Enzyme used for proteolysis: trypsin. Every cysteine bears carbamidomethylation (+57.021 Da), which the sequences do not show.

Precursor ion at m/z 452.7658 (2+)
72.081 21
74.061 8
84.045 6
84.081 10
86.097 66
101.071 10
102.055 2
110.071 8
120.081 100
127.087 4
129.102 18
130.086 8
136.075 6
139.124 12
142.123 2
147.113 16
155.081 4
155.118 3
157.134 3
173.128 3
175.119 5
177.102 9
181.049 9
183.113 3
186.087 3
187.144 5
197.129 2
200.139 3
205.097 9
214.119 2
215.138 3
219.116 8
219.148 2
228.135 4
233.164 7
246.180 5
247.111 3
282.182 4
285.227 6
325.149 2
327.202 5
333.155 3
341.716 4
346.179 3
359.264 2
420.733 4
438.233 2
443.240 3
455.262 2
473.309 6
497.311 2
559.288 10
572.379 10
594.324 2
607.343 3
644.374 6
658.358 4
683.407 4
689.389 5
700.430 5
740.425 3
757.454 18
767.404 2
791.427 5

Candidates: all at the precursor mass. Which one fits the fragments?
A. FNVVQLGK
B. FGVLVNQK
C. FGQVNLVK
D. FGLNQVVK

FGQVNLVK, labeled C.

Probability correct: 99%
Assignments:
* 72.081 = imm(V)
* 84.045 = imm(Q-NH3)
* 84.081 = imm(K-NH3)
* 86.097 = imm(L/I)
* 101.071 = imm(Q)
* 120.081 = imm(F)
* 129.102 = y1-H2O
* 130.086 = y1-NH3
* 147.113 = y1
* 177.102 = a2
* 186.087 = GQ internal
* 200.139 = QV-CO internal
* 205.097 = b2
* 214.119 = VN internal
* 228.135 = QV internal
* 246.180 = y2
* 327.202 = VNL internal
* 333.155 = b3
* 359.264 = y3
* 455.262 = QVNL internal
* 473.309 = y4
* 572.379 = y5
* 683.407 = y6-NH3
* 700.430 = y6
* 740.425 = y7-NH3
* 757.454 = y7